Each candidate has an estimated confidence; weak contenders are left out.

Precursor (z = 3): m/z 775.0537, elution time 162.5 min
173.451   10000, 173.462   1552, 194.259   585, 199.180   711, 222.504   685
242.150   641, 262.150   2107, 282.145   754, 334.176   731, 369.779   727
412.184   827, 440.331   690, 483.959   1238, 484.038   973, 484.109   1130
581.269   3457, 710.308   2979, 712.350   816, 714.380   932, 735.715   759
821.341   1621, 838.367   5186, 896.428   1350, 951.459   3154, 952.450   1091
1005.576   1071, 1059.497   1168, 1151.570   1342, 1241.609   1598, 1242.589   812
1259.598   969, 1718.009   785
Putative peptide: EGLAPLGEEYLSILQEGFDSR
Assignment confidence: 0.90
Not ruled out: nothing close
Backbone bonds with an ion: 9 of 20; Protein match: Oligopeptidase F (pepF, A0ABV1DES1); Position in protein: 324-344; Species: Enterocloster hominis; Residues the ladder does not order: E1-E9, G17-D19, S20-R21
Assigned peaks: 838.37 [y7], 581.27 [y5], 951.46 [y8], 710.31 [y6], 262.15 [y2], 821.34 [y7-NH3], 1241.61 [b12-H2O], 896.43 [b9], 1151.57 [y10], 1059.50 [b10], 1259.60 [b12], 282.15 [b3-H2O], 242.15 [internal-LQ]

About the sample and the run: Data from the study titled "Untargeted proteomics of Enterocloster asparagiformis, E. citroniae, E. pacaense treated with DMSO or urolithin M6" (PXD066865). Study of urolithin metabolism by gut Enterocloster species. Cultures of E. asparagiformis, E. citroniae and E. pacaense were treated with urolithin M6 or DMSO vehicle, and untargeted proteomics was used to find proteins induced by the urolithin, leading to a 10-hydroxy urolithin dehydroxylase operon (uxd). The sample: material: cell lysate; treatment: vehicle (DMSO); time: 4 h. The proteins were cleaved with trypsin. Acquired on Orbitrap Fusion.